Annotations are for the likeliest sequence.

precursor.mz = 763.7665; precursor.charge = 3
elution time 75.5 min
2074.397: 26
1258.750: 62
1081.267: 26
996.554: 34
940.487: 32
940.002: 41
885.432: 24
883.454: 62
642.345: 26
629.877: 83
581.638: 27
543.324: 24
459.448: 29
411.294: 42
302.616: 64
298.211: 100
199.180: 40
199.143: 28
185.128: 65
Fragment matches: 185.13 = b(2); 298.21 = b(3); 411.29 = b(4); 543.32 = int(PVAFK); 629.88 = y(12)++; 883.45 = y(17)++; 940.00 = y(18)++; 996.55 = y(19)++; 1258.75 = y(12)
Best candidate: IAIIIGDGYDPVAFKGIQTAVK, probability 0.60; something unlisted, probability 0.40

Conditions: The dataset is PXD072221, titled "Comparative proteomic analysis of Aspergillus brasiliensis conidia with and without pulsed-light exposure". Taxonomy: Aspergillus brasiliensis CBS 101740. Sample details: strain: CBS 101740; material: conidia; treatment: pulsed light; dose: 1.24 J/cm2. The sample was digested using trypsin. Spectra from Q Exactive HF.